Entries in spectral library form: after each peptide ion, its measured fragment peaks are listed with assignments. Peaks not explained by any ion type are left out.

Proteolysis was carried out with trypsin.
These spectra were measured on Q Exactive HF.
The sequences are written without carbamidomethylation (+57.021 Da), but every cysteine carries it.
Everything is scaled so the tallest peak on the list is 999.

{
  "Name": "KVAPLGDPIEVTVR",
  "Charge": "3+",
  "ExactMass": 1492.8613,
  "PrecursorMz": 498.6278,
  "peakList": [[175.119, 733, "y1"], [211.144, 295, "b2-NH3"], [268.163, 111, "internal VAP"], [274.187, 139, "y2"], [299.206, 337, "b3"], [375.233, 436, "y3"], [383.192, 654, "internal PLGD"], [407.245, 106, "y7^2"], [474.301, 316, "y4"], [566.356, 76, "b6"], [603.345, 999, "y5"], [663.376, 113, "b7-H2O"], [681.390, 886, "b7"], [716.424, 347, "y6"], [761.413, 133, "b8-NH3"], [813.476, 298, "y7"]]
}
Probability: 99%

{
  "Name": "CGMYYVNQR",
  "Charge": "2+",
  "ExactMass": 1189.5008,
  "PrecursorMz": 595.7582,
  "peakList": [[84.045, 55, "imm. Q-NH3"], [101.071, 115, "imm. Q"], [104.053, 220, "imm. M"], [133.043, 247, "a1"], [136.076, 999, "imm. Y"], [175.119, 346, "y1"], [190.065, 181, "a2"], [218.059, 770, "b2"], [243.108, 37, "internal NQ"], [286.147, 41, "y2-NH3"], [321.103, 39, "a3"], [349.099, 677, "b3"], [400.192, 116, "y3-NH3"], [417.221, 185, "y3"], [516.290, 435, "y4"], [679.351, 549, "y5"], [842.412, 556, "y6"], [973.452, 198, "y7"], [1030.465, 134, "y8"]]
}
Probability: 99%

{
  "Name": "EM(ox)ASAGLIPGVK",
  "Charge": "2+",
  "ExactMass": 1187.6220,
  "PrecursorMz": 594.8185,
  "peakList": [[84.045, 63, "imm. E-H2O"], [84.081, 33, "imm. K-NH3"], [86.097, 113, "imm. L/I"], [102.055, 39, "a1"], [129.102, 57, "y1-H2O"], [130.087, 31, "y1-NH3"], [131.081, 33, "internal AS-CO"], [147.113, 96, "y1"], [155.081, 94, "internal PG"], [159.077, 42, "internal AS"], [213.087, 91, "b2-CH4SO"], [216.098, 21, "internal SAG"], [219.080, 21, "internal M(ox)A"], [242.150, 36, "internal AGL"], [246.181, 45, "y2"], [254.150, 115, "internal PGV"], [259.074, 426, "b2-H2O"], [277.085, 92, "b2"], [284.124, 22, "b3-CH4SO"], [303.202, 60, "y3"], [329.181, 49, "internal SAGL"], [330.111, 108, "b3-H2O"], [348.123, 21, "b3"], [400.256, 999, "y4"], [417.142, 47, "b4-H2O"], [513.344, 79, "y5"], [545.202, 73, "b6-H2O"], [683.444, 132, "y7"], [754.481, 81, "y8"], [841.513, 67, "y9"], [912.553, 76, "y10"]]
}
Probability: 99%

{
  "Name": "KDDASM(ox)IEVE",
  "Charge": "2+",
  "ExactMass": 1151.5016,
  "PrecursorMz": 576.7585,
  "peakList": [[84.045, 404, "imm. E-H2O"], [84.081, 268, "imm. K-NH3"], [86.097, 760, "imm. L/I"], [102.055, 588, "imm. E"], [130.050, 242, "y1-H2O"], [148.060, 999, "y1"], [229.119, 108, "y2-H2O"], [247.130, 373, "y2"], [323.628, 317, "b6-H2O^2"], [499.214, 121, "b5-H2O"], [517.223, 56, "b5"], [600.260, 122, "b6-CH4SO"], [664.259, 358, "b6"], [713.347, 58, "b7-CH4SO"], [777.347, 242, "b7"], [842.385, 149, "b8-CH4SO"], [906.385, 238, "b8"]]
}
Probability: 99%

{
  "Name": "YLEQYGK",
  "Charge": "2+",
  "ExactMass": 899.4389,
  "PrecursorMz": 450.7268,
  "peakList": [[84.045, 58, "imm. E-H2O"], [84.081, 166, "imm. K-NH3"], [86.097, 488, "imm. L/I"], [101.071, 66, "imm. Q"], [102.055, 20, "imm. E"], [129.102, 195, "y1-H2O"], [130.086, 91, "y1-NH3"], [136.076, 999, "imm. Y"], [147.113, 137, "y1"], [186.124, 61, "y2-H2O"], [187.107, 32, "y2-NH3"], [204.135, 131, "y2"], [215.138, 57, "internal LE-CO"], [240.097, 44, "internal EQ-H2O"], [243.133, 32, "internal LE"], [249.159, 278, "a2"], [258.108, 73, "internal EQ"], [277.154, 39, "b2"], [367.197, 160, "y3"], [371.190, 33, "internal LEQ"], [477.246, 14, "y4-H2O"], [478.227, 47, "y4-NH3"], [495.252, 11, "y4"], [606.284, 50, "y5-H2O"], [624.297, 99, "y5"]]
}
Probability: 99%